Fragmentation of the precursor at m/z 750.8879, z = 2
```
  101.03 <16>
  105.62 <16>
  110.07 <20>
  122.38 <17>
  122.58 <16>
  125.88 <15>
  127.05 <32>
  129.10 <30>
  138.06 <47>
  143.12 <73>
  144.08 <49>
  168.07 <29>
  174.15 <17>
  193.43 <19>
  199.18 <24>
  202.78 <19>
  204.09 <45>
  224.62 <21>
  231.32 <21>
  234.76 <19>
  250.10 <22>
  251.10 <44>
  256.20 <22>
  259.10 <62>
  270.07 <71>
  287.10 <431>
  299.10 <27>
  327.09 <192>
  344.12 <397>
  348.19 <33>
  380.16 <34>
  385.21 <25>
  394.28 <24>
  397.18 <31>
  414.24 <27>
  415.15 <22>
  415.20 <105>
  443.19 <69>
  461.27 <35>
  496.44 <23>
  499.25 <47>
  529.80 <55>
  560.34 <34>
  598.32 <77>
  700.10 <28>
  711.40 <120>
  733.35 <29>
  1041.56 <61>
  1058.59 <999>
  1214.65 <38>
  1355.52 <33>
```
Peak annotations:
m/z 348.19: y3 +SNK
m/z 461.27: y4 +I
m/z 560.34: y5 +V
m/z 1058.59: y10
m/z 529.80: y10(2+)
m/z 287.10: b2 +ND[+57.0215]
m/z 344.12: b3 +G
m/z 443.19: b4 +V
m/z 129.10: y1-H2O
m/z 1041.56: y10-NH3
m/z 270.07: b2-NH3
m/z 327.09: b3-NH3
m/z 259.10: a2
m/z 415.20: a4
m/z 385.21: internal PSSL
m/z 499.25: internal PSSLN
m/z 598.32: internal PSSLNV
Match: ND[+57.0215]GVPSSLNVISNK [very weak, 20%]; [+57.0215]-NDGVPSSLNVISNK [very weak, 15%]
The peaks do not settle the modification site.
Precursor neutral mass: 1499.761 Da

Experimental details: Taxon: Apis mellifera. Proteo-transcriptomic and comparative genomic study of the origin of bee venom genes across hymenopteran genomes. This dataset holds a single shotgun proteomics run of crude honeybee venom used to validate transcriptome-predicted venom proteins. Recorded for this sample: material: crude venom. Enzyme: trypsin. Spectra were acquired on Q Exactive HF-X.